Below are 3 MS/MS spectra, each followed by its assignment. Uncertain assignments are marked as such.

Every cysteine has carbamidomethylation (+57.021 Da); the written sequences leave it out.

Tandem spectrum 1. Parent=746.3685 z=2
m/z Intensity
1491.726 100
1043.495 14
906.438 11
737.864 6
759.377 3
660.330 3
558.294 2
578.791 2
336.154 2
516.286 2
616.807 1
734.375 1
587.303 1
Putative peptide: TAYLHFNENVQR, probability 0.99
Chemical formula: C66H98N20O20 | Residues whose order the peaks leave open: T1-A2, N7-E8, N9-R12
Peak assignments: 336.154 -> b3; 516.286 -> y4; 578.791 -> y9++; 660.330 -> y10++; 759.377 -> y6; 906.438 -> y7; 1043.495 -> y8; 1491.726 -> precursor

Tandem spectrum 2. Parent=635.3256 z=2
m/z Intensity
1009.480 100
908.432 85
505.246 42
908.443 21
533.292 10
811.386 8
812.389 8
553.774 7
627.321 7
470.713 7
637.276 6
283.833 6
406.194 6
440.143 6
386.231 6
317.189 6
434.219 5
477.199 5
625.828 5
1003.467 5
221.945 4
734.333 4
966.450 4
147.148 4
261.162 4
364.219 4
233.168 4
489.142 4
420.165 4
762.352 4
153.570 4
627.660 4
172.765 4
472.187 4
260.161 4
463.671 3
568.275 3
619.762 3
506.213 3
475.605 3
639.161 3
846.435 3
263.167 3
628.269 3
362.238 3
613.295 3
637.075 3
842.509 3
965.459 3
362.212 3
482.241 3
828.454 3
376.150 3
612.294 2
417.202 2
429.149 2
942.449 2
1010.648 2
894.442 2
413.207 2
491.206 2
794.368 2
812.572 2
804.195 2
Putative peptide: FITENEELFK, probability 0.30
Peak assignments: 233.168 -> a2; 261.162 -> b2; 362.212 -> b3; 505.246 -> y8++; 734.333 -> b6; 762.352 -> y6-NH3; 908.432 -> y7; 1009.480 -> y8

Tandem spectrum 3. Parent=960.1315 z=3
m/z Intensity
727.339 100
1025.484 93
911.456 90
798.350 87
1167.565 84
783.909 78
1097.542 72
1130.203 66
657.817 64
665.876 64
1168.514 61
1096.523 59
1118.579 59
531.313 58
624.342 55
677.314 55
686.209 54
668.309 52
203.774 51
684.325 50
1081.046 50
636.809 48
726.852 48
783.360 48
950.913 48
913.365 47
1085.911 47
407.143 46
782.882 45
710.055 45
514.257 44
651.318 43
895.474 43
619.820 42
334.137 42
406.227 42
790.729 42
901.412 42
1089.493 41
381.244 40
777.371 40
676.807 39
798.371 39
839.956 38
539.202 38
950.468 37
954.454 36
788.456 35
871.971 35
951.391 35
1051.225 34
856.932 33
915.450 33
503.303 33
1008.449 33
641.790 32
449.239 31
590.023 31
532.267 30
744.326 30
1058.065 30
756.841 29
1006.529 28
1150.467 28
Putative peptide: YTLADGGGNAFDVAVIFAANINYDTGTK, probability 0.90
Chemical formula: C129H192N32O43 | Residues whose order the peaks leave open: Y1-A4, D5-I16, Y23-D24, T25-K28
Peak assignments: 334.137 -> int(AFD); 406.227 -> y4; 449.239 -> b4; 657.817 -> y12++; 684.325 -> y6; 798.371 -> y7; 839.956 -> y16-H2O++; 911.456 -> y8; 954.454 -> precursor-NH3+++; 1006.529 -> y19-H2O++; 1008.449 -> y9-NH3; 1025.484 -> y9; 1096.523 -> y10; 1167.565 -> y11

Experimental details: Proteins were subjected to digestion with trypsin. How were the spectra acquired? On timsTOF Pro, using CID.